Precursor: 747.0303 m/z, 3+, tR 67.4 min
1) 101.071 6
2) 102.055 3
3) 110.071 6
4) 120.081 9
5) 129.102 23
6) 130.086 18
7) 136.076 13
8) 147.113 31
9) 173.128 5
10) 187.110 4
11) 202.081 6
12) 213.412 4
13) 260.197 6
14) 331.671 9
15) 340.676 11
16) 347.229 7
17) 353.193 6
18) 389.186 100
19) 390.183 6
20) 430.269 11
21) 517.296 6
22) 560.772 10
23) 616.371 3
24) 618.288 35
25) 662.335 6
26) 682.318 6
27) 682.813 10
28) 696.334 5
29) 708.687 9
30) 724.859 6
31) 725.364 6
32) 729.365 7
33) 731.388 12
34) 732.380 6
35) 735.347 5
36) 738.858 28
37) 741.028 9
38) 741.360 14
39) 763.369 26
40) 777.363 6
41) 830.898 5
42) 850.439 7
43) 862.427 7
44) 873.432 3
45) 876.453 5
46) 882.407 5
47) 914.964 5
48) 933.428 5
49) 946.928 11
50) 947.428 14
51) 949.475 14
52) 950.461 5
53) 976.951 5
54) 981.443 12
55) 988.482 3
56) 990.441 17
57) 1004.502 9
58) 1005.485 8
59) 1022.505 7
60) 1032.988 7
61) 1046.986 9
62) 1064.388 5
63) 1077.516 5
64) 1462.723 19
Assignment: DRRYADLTEDQLPSCESLK
Chance of being right: 99%
Modifications: none
Chemical formula: C93H151N27O35S
Calculated monoisotopic mass: 2238.0587 Da
Bond coverage: 12 of 18
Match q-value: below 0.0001
Species: Mus musculus
Neutral mass: 2238.069 Da
Interpreted peaks: {"101.071": "imm. Q", "102.055": "imm. E", "129.102": "y1-H2O", "130.086": "y1-NH3", "136.076": "imm. Y", "147.113": "y1", "260.197": "y2", "331.671": "b5^2+", "347.229": "y3", "389.186": "b6^2+", "560.772": "b9^2+", "618.288": "b10^2+", "662.335": "b5", "682.318": "b11^2+", "708.687": "y18^3+", "738.858": "b12^2+", "741.028": "parent-H2O^3+", "741.360": "parent-NH3^3+", "763.369": "y7", "777.363": "b6", "830.898": "b14^2+", "873.432": "b7-NH3", "876.453": "y8", "882.407": "b15^2+", "946.928": "b16^2+", "947.428": "b16^2+ 13C", "981.443": "b17-H2O^2+", "990.441": "b17^2+", "1004.502": "y9", "1046.986": "b18^2+", "1462.723": "y13"}

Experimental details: In terms of species, the sample is from Mus musculus. Conditions of this sample: strain: C57BL/10J; extract: SDS lysate, MED FASP LysC and trypsin digest. The peptides come from proteins digested with trypsin. The mass spectrometer used was Q Exactive HF, with HCD as the fragmentation method.